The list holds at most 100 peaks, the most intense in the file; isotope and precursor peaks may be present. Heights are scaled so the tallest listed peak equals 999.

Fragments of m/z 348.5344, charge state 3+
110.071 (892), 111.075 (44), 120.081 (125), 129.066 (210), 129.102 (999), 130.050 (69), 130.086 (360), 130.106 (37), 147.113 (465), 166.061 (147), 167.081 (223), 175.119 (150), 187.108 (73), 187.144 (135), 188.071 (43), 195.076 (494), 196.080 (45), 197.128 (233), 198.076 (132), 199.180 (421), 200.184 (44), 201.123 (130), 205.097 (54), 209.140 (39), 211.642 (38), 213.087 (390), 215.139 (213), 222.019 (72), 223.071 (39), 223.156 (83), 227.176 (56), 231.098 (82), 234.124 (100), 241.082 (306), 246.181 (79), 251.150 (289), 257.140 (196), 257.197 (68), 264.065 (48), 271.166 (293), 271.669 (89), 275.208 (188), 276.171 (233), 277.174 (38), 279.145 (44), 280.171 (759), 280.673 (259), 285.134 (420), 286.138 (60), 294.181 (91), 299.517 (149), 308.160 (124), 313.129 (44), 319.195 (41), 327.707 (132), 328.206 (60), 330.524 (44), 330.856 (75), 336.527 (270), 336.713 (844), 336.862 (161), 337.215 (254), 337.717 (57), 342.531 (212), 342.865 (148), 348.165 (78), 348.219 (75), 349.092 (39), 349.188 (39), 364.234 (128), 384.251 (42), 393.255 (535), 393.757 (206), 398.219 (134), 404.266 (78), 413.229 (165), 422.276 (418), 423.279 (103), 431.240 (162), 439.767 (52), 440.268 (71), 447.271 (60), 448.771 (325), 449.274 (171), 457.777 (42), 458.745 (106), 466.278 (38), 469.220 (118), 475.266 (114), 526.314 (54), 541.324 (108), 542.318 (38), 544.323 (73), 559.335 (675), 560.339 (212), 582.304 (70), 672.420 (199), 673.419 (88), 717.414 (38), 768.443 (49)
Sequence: EEIIHFKK
Certainty: 99%
Monoisotopic mass: 1042.5811 Da; Precursor mass error: +0.2 ppm; Share of listed intensity explained: 66%; Cleavages seen: 7 of 7; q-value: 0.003; From protein: DNA repair protein RAD50 (RAD50, Q92878); Species: Homo sapiens; Termini: one end was not made by the enzyme; Order not shown by the fragments: none
Fragment matches: y1 (147.11); y2 (275.21); y3 (422.28); y3++ (211.64); y4 (559.34); y4++ (280.17); y5 (672.42); y5++ (336.71); y6++ (393.26); y7++ (457.78); y1-H2O (129.10); y1-NH3 (130.09); y2-H2O (257.20); y3-H2O (404.27); y4-H2O (541.32); y7-H2O++ (448.77); b2-H2O (241.08); a2 (231.10); p-H2O+++ (342.53); internal-II-CO (199.18); internal-IH-CO (223.16); internal-II (227.18); internal-IH (251.15); internal-HF-CO (257.14); internal-FK (276.17); internal-HF (285.13); internal-IIH (364.23); internal-IHF (398.22); internal-HFK (413.23); internal-IHFK (526.31); imm H (110.07); imm F (120.08); imm H M+1 (111.08); y1-H2O M+1 (130.11); internal-II-CO M+1 (200.18); internal-FK M+1 (277.17); y4++ M+1 (280.67); internal-HF M+1 (286.14); y5++ M+1 (337.22); y5++ M+2 (337.72); p-H2O+++ M+1 (342.87); y6++ M+1 (393.76); y3 M+1 (423.28); y7-H2O++ M+1 (449.27); y4 M+1 (560.34); y5 M+1 (673.42)

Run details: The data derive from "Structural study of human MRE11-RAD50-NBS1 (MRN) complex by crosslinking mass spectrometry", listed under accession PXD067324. The sample was obtained from Homo sapiens. Sample conditions: material: purified recombinant MRN complex with ATM and DNA; strain: Expi293F (expression host); treatment: BS3 crosslinking with 80 bp dsDNA, ATP and ATM; extract: in-gel trypsin digest. The protease used was trypsin. What were the spectra measured on? Orbitrap Exploris 480. Fragment m/z values are singly charged equivalents where a charge could be assigned, and as recorded otherwise.